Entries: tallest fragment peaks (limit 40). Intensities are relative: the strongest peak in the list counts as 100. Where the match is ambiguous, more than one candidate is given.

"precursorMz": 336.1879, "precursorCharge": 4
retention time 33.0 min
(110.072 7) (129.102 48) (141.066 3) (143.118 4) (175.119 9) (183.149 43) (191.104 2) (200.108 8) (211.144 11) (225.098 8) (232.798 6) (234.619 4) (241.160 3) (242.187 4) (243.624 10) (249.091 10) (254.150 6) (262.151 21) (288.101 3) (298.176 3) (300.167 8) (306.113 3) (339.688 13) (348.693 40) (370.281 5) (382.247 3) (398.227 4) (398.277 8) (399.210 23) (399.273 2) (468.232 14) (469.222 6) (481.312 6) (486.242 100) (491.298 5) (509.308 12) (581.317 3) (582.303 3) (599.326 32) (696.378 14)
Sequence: M[+15.9949]TGLKVPLSHSR - confident
PTMs: oxidation on M1 | Molecular formula: C57H100N18O17S | Theoretical neutral mass: 1340.7235 Da | Mass error: -0.7 ppm | Cleavages seen: 9 of 11 | From protein: Cathepsin K (CTSK, P43235) | Organism: Homo sapiens | Precursor neutral mass: 1340.722 Da
Interpreted peaks: imm(H) (110.072), y1 (175.119), internal PL-28 (183.149), y3-18^2 (191.104), y3^2 (200.108), internal PL (211.144), internal SH (225.098), y6^3 (232.798), y4-18^2 (234.619), internal LK (242.187), y4^2 (243.624), b2 (249.091), y2 (262.151), b3-18 (288.101), internal PLS (298.176), y5^2 (300.167), b3 (306.113), y6-18^2 (339.688), y6^2 (348.693), y7^2 (398.227), internal GLKV (398.277), y3 (399.210), y4-18 (468.232), y4 (486.242), y5-18 (581.317), y5-17 (582.303), y5 (599.326), y6 (696.378)

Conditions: The sample comes from Homo sapiens. enzyme=trypsin. Fragmentation by HCD.